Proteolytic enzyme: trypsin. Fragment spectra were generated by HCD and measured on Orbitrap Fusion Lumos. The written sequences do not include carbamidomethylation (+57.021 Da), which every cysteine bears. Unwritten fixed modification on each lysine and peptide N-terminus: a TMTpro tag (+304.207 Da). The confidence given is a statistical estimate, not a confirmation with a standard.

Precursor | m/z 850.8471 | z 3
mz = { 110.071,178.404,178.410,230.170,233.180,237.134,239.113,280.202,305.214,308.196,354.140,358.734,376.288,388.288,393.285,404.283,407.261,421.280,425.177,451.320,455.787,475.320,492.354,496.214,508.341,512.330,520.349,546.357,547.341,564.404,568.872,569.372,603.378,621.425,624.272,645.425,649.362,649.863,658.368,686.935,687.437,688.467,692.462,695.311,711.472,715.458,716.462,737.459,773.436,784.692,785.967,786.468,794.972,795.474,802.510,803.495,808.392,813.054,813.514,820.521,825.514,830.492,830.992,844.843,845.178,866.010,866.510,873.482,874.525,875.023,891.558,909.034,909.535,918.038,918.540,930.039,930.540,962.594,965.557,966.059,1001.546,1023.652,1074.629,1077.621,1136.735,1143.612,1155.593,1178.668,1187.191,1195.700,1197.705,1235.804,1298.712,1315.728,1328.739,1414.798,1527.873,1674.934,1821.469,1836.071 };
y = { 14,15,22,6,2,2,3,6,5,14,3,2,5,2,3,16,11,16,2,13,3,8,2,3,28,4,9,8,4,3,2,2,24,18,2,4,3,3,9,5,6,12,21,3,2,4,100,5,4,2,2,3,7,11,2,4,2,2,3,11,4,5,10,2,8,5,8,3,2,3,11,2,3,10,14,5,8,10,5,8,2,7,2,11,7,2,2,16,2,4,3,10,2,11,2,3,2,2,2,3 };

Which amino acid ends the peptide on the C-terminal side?
Lysine, K.

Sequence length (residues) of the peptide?
Peptide length = 20 residues.

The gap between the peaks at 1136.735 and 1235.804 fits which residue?
With a residue mass of 99.068, valine (V) matches the gap of 99.069.

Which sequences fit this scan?
VAAGLPPILVHTDAAQALGK
Estimated confidence: near certain

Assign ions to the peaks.
110.071,imm(H)
237.134,int. VH
239.113,int. HT
305.214,whole tag
308.196,int. LPP
354.140,int. HTD
376.288,a1+
404.283,b1+
421.280,int. LPPI
425.177,int. HTDA
451.320,y1+
475.320,b2+
508.341,y2+
520.349,int. PPILV
546.357,b3+
603.378,b4+
621.425,y3+
649.362,y10-H2O++
649.863,y10-H2O++ isotope
658.368,y10++
686.935,b11++
687.437,b11++ isotope
688.467,a5+
692.462,y4+
716.462,b5+
737.459,b12++
785.967,b13-H2O++
786.468,b13-H2O++ isotope
794.972,b13++
795.474,b13++ isotope
803.495,y5-NH3+
813.514,b6+
820.521,y5+
830.492,b14++
830.992,b14++ isotope
844.843,parent-H2O+++
845.178,parent-NH3+++
866.010,b15++
866.510,b15++ isotope
874.525,y6-NH3+
891.558,y6+
909.034,y15-H2O++
909.535,y15-H2O++ isotope
918.038,y15++
918.540,y15++ isotope
930.039,b16++
930.540,b16++ isotope
962.594,y7+
965.557,b17++
966.059,y16-NH3++
1023.652,b8+
1077.621,y8+
1136.735,b9+
1178.668,y9+
1235.804,b10+
1298.712,y10-NH3+
1315.728,y10+
1414.798,y11+
1527.873,y12+

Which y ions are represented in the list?
y1, y2, y3, y4, y5, y6, y7, y8, y9, y10, y11, y12 and y15.

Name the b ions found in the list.
b1, b2, b3, b4, b5, b6, b8, b9, b10, b11, b12, b13, b14, b15, b16 and b17.